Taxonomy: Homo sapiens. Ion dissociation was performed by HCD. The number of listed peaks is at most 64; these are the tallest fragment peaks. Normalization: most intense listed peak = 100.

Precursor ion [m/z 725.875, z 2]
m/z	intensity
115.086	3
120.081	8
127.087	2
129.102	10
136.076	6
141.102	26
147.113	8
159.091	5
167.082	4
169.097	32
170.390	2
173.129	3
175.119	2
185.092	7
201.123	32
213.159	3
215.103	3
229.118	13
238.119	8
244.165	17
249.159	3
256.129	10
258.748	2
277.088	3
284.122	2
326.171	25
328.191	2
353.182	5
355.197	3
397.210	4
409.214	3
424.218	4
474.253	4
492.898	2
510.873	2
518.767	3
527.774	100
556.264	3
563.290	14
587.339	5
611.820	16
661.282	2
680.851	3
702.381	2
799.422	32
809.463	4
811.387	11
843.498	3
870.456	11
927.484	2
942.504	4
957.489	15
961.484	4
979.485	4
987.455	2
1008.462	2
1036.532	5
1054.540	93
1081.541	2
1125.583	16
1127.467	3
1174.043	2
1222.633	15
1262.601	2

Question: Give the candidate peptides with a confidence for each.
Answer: {"DLPAPSAPDLTEPK": "confident, 99%"}

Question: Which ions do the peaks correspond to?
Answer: {"y1-H2O": 129.102, "internal PA-CO": 141.102, "y1": 147.113, "internal PS-H2O": 167.082, "internal PA": 169.097, "internal PS": 185.092, "a2": 201.123, "b2": 229.118, "internal APS-H2O": 238.119, "y2": 244.165, "internal APS": 256.129, "internal APD": 284.122, "b3": 326.171, "internal PAPS": 353.182, "y3-H2O": 355.197, "b4": 397.210, "internal PAPSA": 424.218, "y4": 474.253, "y10-H2O++": 518.767, "y10++": 527.774, "internal PDLTE": 556.264, "y11++": 563.290, "y5": 587.339, "y12++": 611.820, "y7": 799.422, "y8": 870.456, "y9": 957.489, "y10-H2O": 1036.532, "y10": 1054.540, "y11": 1125.583, "y12": 1222.633}

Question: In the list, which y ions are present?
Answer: y1, y2, y4, y5, y7, y8, y9, y10, y11 and y12.